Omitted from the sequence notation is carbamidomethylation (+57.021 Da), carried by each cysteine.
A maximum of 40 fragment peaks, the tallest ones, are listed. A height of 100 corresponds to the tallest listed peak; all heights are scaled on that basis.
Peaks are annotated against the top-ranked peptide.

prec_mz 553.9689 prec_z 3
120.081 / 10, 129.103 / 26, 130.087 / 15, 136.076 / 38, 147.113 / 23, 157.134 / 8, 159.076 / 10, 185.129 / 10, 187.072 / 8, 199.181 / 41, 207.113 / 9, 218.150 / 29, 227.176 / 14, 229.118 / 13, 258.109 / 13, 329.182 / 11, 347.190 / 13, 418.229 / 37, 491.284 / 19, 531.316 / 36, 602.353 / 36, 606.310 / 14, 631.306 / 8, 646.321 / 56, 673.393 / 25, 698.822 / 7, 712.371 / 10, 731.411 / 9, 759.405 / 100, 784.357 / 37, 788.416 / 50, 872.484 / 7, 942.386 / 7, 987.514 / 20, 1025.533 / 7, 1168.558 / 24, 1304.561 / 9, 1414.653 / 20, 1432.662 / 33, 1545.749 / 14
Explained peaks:
y1	147.11
y2	218.15
y3	347.19
y4	418.23
y5	531.32
y6	602.35
y7	673.39
y8	788.42
b6	646.32
b7	759.41
b8	872.48
b9	987.51
y1-H2O	129.10
y1-NH3	130.09
y3-H2O	329.18
a7	731.41
int. AL-CO	157.13
int. DA-CO	159.08
int. AL	185.13
int. DA	187.07
int. LL-CO	199.18
int. LL	227.18
int. LD	229.12
int. DAA	258.11
int. PEYGAL	631.31
Y immonium	136.08
Plausible peptides:
* KPEYGALLDAAIAEAK: 99%
PTMs: none
Formula: C75H122N18O24
Calculated monoisotopic mass: 1658.8879 Da
Precursor error: -1.8 ppm
Bond coverage: 10 of 15
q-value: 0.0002
Taxon: Sordaria macrospora
Neutral mass: 1658.885 Da

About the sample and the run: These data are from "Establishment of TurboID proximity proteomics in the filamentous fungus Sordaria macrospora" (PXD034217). The material is from Sordaria macrospora. Recorded for this sample: material: mycelium; medium: Sordaria Westergaard's medium with 50 nM biotin and 40 mg/L arginine; time: 4 days growth; treatment: biotin boost 10 µM, 30 min; extract: biotin affinity purification (Strep-Tactin). Protein cleavage by trypsin. Measurements were performed with Q Exactive HF as the instrument. Where isotope peaks gave a fragment's charge, it was converted to its singly charged m/z.